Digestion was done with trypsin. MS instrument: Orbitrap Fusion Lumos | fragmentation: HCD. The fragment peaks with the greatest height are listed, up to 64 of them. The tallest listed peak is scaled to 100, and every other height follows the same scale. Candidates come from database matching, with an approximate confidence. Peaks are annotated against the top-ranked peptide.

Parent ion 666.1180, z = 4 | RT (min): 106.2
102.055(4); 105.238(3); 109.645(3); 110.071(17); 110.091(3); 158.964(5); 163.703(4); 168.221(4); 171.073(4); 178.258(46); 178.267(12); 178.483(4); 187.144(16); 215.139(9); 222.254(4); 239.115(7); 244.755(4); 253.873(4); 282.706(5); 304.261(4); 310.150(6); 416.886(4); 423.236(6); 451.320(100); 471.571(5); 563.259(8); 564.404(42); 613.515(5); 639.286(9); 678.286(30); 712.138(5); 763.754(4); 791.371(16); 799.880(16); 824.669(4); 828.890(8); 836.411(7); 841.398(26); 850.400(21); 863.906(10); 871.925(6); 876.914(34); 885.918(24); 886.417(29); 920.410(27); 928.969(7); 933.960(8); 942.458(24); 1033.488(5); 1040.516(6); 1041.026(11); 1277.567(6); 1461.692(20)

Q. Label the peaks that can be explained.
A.
mz,ion
451.320,y1
564.404,y2
876.914,b15-H2O²⁺
678.286,b5
886.417,b15²⁺+i
920.410,b7
841.398,b14-H2O²⁺
942.458,b16²⁺
885.918,b15²⁺
850.400,b14²⁺
1461.692,b12
110.071,immonium H
791.371,b6
799.880,b13²⁺
187.144,internal LT-CO
1041.026,b18-NH3²⁺
215.139,internal LT
639.286,b10²⁺
563.259,b4
239.115,internal HT
423.236,internal AIHT
1277.567,b10
310.150,internal HTA
1040.516,b18-H2O²⁺
1033.488,b8
282.706,y2²⁺
102.055,immonium E

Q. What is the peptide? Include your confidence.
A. RYNEDLELEDAIHTAILTLK[+304.2071]
Posterior probability: 0.99
Close rivals: none